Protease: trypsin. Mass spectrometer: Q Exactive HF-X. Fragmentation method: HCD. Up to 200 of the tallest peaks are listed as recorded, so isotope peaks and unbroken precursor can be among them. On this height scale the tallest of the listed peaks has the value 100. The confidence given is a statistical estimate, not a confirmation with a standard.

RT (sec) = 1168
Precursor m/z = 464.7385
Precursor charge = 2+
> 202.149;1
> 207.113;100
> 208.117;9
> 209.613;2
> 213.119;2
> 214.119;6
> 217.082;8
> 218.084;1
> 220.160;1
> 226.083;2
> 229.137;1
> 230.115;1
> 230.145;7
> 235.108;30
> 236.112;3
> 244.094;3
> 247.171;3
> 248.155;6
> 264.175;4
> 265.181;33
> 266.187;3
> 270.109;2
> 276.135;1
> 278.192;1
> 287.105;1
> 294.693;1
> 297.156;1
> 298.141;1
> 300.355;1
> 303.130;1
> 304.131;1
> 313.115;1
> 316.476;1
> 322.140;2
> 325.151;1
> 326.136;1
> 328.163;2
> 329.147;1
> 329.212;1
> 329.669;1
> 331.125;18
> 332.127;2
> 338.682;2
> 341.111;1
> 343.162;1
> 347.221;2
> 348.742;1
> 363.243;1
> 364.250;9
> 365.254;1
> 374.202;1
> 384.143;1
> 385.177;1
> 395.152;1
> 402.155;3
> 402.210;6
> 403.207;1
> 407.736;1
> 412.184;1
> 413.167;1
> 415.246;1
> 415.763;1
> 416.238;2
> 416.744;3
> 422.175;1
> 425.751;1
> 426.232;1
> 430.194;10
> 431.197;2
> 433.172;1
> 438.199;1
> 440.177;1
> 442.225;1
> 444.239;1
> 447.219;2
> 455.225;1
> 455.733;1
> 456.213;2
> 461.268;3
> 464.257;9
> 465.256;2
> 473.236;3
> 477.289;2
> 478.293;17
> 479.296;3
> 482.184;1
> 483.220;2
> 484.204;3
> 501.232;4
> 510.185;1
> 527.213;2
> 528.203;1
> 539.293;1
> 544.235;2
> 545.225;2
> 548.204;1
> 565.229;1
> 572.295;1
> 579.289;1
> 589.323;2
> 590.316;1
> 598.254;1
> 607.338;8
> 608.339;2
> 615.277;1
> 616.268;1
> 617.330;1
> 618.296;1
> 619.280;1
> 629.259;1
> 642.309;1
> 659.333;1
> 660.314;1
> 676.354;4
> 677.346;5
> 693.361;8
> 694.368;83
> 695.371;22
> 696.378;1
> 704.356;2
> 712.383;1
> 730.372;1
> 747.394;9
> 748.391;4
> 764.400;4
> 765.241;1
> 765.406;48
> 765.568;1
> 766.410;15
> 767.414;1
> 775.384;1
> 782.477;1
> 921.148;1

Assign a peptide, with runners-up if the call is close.
YASENVNK[Label:2H(4)]
Probability: 0.99

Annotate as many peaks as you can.
y2 at 265.181, y3 at 364.250, y4 at 478.293, y5 at 607.338, y6 at 694.368, y7 at 765.406, b2 at 235.108, b3 at 322.140, b5 at 565.229, y2-H2O at 247.171, y2-NH3 at 248.155, y3-NH3 at 347.221, y4-NH3 at 461.268, y5-H2O at 589.323, y6-H2O at 676.354, y6-NH3 at 677.346, y6-H2O^2+ at 338.682, y7-H2O at 747.394, y7-H2O^2+ at 374.202, b3-H2O at 304.131, b4-H2O at 433.172, b5-NH3 at 548.204, a2 at 207.113, precursor-H2O^2+ at 455.733, int NV at 214.119, int SE at 217.082, int EN-H2O at 226.083, int EN at 244.094, int SEN-H2O at 313.115, int ENV-H2O at 325.151, int NVN at 328.163, int SEN at 331.125, int ENV at 343.162, int SENV at 430.194, a2 iso1 at 208.117, int SE iso1 at 218.084, b2 iso1 at 236.112, y2 iso1 at 266.187, int SEN iso1 at 332.127, y3 iso1 at 365.254, int SENV iso1 at 431.197, y4 iso1 at 479.296, y5 iso1 at 608.339, y6 iso1 at 695.371, y6 iso2 at 696.378, y7-H2O iso1 at 748.391, y7 iso1 at 766.410, y7 iso2 at 767.414

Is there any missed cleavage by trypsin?
No missed cleavages.

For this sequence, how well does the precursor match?
Expected m/z 464.7373; deviation +2.7 ppm.

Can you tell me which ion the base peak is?
m/z 207.113, ion a2, the first 2 residues (YA), charge 1+, minus CO.